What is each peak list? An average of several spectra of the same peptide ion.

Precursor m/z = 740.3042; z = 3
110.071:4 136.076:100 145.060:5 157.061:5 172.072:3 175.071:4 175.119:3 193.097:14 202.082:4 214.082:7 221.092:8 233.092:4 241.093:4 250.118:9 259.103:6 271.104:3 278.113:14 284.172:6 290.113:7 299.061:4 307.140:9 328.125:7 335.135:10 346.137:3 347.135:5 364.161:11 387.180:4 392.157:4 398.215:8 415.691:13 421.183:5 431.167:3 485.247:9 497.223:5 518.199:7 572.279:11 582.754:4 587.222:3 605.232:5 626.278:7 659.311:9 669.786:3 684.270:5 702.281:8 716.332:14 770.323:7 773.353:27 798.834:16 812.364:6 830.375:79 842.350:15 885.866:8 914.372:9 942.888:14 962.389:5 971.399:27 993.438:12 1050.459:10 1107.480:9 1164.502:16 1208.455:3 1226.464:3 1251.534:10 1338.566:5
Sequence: GGYGGGSSGGGSSSGGGYGGGSSSGGHK - 0.99
Intensity explained: 90%
Bonds covered: 22 of 27
Order taken from the database: G10-S12, H27-K28
Annotation:
| m/z | ion |
|---|---|
| 284.172 | y2 +HK |
| 398.215 | y4 +GG |
| 485.247 | y5 +S |
| 572.279 | y6 +S |
| 659.311 | y7 +S |
| 716.332 | y8 +G |
| 773.353 | y9 +G |
| 387.180 | y9 2+ |
| 830.375 | y10 +G |
| 415.691 | y10 2+ |
| 993.438 | y11 +Y |
| 497.223 | y11 2+ |
| 1050.459 | y12 +G |
| 1107.480 | y13 +G |
| 1164.502 | y14 +G |
| 582.754 | y14 2+ |
| 1251.534 | y15 +S |
| 1338.566 | y16 +S |
| 669.786 | y16 2+ |
| 770.323 | y19 2+ +GGS |
| 798.834 | y20 2+ +G |
| 842.350 | y21 2+ +S |
| 885.866 | y22 2+ +S |
| 914.372 | y23 2+ +G |
| 942.888 | y24 2+ +G |
| 971.399 | y25 2+ +G |
| 702.281 | y26 3+ +Y |
| 278.113 | b3 +GGY |
| 335.135 | b4 +G |
| 392.157 | b5 +G |
| 1226.464 | b17 |
| 812.364 | y10-H2O |
| 962.389 | y25-H2O 2+ |
| 431.167 | b6-H2O |
| 518.199 | b7-H2O |
| 605.232 | b8-H2O |
| 1208.455 | b17-H2O |
| 250.118 | a3 |
| 307.140 | a4 |
| 364.161 | a5 |
| 145.060 | int(GS) |
| 157.061 | int(SS-H2O) |
| 172.072 | int(GGG) |
| 175.071 | int(SS) |
| 193.097 | int(GY-CO) |
| 202.082 | int(GGS) |
| 221.092 | int(GY) |
| 259.103 | int(GGGS) |
| 110.071 | H immonium |
| 136.076 | Y immonium |

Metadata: Derived from Homo sapiens. The technique used to fragment the peptides was HCD.